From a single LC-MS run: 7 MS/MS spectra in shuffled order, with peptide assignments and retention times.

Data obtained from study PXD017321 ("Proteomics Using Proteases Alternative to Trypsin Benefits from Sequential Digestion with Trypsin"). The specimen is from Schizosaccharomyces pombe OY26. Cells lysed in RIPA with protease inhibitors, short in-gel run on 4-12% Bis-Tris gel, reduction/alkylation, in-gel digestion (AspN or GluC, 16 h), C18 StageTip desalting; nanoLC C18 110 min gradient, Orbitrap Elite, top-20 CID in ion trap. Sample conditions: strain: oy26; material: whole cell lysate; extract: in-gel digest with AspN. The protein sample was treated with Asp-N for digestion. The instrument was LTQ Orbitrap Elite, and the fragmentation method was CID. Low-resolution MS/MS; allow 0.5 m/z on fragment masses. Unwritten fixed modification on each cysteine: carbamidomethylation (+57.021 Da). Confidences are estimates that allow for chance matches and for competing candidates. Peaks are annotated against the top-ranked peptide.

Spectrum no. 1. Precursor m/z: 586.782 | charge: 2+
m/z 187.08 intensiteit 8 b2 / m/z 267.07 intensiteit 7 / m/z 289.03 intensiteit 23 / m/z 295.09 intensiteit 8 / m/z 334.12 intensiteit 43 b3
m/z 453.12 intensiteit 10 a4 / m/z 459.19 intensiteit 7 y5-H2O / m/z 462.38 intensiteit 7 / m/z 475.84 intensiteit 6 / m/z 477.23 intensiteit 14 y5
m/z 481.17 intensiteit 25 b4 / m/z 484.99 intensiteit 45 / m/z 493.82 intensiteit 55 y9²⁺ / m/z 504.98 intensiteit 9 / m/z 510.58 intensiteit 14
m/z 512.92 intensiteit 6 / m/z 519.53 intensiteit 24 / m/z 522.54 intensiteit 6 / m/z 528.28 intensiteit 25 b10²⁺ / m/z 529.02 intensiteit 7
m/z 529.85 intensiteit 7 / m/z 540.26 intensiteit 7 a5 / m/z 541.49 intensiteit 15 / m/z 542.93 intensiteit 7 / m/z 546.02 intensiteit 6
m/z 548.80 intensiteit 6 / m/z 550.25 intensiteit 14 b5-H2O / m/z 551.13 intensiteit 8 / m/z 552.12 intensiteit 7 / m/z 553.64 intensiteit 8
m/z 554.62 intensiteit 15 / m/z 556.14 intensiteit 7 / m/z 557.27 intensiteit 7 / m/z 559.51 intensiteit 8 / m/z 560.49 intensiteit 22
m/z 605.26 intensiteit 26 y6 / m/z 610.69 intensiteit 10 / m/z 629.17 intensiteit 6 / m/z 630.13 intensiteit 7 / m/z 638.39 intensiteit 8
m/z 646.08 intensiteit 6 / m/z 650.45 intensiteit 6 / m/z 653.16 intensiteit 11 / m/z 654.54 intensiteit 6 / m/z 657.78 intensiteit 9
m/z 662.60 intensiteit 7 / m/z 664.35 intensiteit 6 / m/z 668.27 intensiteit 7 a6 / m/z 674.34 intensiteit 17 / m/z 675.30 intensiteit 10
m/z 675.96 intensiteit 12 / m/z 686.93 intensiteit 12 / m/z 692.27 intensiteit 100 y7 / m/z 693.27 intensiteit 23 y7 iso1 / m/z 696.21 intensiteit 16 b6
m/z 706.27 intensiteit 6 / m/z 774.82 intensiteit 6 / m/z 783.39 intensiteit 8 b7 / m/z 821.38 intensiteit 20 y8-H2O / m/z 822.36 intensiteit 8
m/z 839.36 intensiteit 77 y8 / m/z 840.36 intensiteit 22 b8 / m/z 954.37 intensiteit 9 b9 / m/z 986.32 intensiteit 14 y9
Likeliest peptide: DAFFSKSGNTV
Conf.: very strong
RT: 69.1 min

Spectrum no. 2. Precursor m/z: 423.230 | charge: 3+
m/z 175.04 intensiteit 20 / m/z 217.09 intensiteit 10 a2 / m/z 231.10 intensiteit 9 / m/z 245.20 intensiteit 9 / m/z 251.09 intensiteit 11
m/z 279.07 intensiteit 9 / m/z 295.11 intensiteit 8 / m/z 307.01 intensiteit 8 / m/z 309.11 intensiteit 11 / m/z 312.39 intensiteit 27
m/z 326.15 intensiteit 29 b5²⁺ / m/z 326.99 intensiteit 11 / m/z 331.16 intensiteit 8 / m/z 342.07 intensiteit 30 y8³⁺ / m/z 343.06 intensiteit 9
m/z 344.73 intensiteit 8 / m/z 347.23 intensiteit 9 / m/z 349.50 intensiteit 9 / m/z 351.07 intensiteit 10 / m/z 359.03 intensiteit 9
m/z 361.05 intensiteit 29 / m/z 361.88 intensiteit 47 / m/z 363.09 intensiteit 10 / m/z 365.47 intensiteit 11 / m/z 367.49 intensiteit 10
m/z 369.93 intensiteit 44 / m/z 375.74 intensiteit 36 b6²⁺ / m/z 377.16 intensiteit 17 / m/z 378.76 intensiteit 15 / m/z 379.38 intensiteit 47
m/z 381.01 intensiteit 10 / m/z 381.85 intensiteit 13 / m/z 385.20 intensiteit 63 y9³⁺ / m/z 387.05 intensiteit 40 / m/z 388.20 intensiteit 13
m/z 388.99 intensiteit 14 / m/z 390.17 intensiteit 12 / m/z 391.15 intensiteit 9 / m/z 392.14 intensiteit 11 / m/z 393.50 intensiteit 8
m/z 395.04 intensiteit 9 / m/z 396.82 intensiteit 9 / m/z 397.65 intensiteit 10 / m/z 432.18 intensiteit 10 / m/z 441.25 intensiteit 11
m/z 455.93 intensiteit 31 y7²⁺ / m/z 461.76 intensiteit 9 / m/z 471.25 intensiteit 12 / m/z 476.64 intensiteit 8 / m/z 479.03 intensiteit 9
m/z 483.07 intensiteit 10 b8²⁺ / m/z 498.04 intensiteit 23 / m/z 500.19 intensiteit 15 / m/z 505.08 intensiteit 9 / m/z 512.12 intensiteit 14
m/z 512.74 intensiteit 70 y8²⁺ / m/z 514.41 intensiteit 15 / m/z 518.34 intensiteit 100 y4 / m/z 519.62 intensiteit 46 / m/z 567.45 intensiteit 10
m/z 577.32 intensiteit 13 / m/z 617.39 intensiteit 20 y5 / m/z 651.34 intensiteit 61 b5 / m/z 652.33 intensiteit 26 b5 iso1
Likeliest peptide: DEIRHVLTER
Conf.: very strong
RT: 49.1 min

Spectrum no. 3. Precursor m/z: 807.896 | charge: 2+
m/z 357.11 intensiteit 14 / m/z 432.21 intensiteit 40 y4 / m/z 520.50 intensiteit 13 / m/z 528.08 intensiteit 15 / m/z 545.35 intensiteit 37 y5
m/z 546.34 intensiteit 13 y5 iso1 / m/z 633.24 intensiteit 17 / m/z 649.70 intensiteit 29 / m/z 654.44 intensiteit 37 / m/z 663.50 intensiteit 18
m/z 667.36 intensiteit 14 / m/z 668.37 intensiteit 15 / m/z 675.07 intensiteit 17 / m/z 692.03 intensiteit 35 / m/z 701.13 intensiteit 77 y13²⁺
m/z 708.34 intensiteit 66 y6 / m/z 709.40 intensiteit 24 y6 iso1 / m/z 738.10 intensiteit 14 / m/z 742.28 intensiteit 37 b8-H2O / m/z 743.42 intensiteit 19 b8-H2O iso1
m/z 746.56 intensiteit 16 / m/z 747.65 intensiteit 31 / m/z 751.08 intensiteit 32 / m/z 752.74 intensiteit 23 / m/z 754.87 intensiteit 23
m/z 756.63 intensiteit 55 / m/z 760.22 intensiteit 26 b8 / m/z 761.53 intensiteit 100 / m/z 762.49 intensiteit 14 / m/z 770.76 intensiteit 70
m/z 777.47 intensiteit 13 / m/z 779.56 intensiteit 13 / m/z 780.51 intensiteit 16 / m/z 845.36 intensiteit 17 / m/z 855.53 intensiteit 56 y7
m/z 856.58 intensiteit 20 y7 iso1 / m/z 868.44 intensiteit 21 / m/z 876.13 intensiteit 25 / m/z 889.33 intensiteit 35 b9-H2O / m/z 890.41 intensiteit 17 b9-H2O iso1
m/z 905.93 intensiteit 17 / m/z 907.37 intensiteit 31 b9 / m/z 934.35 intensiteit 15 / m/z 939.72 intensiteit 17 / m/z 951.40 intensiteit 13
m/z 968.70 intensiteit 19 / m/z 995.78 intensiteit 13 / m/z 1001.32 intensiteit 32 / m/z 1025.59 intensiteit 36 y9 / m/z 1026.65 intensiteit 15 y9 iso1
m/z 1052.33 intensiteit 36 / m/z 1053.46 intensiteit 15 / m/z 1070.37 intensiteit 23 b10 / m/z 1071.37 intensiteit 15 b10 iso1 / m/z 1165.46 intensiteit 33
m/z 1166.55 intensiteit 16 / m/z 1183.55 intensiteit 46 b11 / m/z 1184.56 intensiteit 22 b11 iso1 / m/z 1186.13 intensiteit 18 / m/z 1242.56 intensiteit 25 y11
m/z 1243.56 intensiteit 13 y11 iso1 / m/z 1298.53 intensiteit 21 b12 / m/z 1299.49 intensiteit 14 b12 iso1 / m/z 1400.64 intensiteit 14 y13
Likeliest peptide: DVGTGCGLFYIDKLG
Conf.: very strong
RT: 103.9 min

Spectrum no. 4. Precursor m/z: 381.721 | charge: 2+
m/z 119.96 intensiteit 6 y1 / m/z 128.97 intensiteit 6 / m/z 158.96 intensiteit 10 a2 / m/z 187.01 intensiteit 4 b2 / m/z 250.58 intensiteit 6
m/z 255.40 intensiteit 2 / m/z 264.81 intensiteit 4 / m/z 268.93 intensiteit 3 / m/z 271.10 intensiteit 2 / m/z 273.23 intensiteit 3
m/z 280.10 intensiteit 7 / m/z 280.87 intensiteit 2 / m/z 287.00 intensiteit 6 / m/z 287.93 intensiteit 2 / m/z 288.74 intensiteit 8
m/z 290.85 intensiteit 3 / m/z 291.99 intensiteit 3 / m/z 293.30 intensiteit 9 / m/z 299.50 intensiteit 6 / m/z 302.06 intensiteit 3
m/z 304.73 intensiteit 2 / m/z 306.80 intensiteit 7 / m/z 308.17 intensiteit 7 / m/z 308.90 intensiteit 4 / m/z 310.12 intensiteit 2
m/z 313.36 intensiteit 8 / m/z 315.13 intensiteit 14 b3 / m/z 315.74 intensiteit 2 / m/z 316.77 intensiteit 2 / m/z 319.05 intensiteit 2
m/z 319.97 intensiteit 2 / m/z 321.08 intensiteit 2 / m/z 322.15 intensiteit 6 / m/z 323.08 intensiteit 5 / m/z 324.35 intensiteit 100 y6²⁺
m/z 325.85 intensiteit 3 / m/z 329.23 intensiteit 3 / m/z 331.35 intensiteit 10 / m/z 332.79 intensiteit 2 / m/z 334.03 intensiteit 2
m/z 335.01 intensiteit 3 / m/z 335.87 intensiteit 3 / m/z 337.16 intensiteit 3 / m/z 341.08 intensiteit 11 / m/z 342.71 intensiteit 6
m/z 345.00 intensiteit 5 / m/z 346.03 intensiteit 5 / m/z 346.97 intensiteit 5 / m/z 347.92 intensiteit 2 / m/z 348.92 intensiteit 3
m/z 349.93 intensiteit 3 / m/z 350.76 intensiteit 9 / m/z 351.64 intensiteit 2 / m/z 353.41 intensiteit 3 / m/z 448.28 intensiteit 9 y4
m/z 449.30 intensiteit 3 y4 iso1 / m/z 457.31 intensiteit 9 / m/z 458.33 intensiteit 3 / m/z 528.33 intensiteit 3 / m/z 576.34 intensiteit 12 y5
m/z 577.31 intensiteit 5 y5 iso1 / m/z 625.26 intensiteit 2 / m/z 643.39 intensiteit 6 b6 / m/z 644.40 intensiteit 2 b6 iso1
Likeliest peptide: DAKKSLT
Conf.: very strong
RT: 26.8 min

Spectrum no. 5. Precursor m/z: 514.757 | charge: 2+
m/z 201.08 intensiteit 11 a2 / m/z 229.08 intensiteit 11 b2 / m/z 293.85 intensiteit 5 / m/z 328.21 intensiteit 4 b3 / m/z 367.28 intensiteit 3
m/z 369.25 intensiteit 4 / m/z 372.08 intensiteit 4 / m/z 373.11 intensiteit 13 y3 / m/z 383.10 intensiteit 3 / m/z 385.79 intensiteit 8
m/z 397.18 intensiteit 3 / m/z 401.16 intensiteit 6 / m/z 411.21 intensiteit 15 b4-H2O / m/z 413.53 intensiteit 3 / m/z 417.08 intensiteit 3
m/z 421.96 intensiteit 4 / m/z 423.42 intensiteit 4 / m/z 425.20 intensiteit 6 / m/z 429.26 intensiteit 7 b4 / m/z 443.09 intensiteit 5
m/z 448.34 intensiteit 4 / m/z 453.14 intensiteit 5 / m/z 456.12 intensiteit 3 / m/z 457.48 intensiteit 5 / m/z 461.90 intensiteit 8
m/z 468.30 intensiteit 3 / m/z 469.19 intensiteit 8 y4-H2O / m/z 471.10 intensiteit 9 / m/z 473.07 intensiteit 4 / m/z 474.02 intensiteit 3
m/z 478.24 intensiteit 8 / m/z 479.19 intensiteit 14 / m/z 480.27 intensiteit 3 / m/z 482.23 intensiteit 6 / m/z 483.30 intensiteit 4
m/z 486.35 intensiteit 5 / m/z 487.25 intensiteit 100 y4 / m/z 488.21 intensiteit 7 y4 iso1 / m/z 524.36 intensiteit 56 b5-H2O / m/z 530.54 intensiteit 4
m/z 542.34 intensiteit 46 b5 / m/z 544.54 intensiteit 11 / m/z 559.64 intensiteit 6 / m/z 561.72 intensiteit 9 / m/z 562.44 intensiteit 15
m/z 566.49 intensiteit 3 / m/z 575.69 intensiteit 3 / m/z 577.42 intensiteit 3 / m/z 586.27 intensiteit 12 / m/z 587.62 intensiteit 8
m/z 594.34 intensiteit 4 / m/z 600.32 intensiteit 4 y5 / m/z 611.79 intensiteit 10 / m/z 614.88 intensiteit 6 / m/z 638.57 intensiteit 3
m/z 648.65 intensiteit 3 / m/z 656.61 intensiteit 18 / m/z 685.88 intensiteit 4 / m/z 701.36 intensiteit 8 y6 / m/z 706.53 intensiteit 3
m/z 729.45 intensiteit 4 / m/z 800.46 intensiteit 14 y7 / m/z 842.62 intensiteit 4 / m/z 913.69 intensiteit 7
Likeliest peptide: DIVTINPCP
Conf.: very strong
RT: 89.2 min

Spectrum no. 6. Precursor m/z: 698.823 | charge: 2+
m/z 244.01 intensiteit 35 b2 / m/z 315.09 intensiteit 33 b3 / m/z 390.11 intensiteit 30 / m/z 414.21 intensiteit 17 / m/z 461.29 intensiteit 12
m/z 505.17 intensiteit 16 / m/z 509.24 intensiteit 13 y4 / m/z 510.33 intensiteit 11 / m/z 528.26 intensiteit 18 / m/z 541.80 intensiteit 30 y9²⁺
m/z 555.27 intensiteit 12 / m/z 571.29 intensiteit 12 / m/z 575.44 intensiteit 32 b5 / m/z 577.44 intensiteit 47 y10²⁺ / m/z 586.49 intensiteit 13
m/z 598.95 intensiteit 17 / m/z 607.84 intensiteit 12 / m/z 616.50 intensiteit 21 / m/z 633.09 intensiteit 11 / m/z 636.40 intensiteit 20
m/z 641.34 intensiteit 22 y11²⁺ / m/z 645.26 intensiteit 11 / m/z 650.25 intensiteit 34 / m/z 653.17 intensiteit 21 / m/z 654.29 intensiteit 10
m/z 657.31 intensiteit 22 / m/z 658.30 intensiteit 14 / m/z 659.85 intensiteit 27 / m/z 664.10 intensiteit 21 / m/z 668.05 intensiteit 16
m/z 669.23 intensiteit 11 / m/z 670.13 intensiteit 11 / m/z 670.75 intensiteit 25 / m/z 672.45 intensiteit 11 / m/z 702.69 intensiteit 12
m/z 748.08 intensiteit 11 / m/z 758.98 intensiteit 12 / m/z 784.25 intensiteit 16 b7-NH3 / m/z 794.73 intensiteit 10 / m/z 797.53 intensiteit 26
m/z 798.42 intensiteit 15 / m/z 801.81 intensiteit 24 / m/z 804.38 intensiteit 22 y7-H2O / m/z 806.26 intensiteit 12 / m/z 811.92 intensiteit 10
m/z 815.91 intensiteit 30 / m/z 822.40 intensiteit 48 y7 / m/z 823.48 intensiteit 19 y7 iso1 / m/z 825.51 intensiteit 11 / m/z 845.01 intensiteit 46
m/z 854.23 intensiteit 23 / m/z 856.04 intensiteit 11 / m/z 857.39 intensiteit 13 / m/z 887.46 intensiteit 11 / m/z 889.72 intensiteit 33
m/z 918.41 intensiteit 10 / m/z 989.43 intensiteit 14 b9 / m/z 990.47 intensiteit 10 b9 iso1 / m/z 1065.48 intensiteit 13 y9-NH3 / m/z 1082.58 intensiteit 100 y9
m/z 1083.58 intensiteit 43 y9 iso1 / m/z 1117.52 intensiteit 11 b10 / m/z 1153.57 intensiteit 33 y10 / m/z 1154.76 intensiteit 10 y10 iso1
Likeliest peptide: DQAPYEPSTKNF
Conf.: strong
RT: 66.4 min

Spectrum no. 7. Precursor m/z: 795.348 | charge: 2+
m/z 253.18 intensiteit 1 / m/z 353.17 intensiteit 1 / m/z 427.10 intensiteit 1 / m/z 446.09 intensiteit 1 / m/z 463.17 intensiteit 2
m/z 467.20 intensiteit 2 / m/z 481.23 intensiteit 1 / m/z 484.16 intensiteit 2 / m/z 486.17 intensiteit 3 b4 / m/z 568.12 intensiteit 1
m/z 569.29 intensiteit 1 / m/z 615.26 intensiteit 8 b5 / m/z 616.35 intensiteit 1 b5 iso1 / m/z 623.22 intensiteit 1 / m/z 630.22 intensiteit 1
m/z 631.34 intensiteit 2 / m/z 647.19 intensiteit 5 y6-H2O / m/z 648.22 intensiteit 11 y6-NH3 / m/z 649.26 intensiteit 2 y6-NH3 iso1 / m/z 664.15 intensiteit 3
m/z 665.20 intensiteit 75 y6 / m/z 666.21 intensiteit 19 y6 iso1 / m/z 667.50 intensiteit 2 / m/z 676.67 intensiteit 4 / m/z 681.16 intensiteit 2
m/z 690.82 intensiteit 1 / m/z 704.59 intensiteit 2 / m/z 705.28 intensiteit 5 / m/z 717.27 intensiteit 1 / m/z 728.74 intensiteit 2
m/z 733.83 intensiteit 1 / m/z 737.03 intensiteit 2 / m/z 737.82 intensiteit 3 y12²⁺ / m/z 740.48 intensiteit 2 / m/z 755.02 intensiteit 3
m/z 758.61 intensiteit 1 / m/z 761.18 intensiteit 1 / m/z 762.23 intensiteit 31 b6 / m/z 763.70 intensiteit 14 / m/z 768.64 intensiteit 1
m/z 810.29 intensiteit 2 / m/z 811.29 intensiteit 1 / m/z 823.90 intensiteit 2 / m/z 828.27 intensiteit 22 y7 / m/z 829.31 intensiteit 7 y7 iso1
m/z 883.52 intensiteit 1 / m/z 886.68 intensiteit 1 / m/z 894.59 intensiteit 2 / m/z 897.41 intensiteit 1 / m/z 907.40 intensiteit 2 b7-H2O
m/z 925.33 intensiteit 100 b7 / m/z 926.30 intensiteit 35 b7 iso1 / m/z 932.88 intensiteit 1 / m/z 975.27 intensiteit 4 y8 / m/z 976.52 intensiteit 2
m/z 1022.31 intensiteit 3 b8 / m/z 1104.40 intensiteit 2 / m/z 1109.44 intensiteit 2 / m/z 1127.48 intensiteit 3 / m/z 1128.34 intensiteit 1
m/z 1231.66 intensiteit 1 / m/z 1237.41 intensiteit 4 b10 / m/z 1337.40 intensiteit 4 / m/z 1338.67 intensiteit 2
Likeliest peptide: DRDVEFYPSQNGY
Conf.: very strong
RT: 76.8 min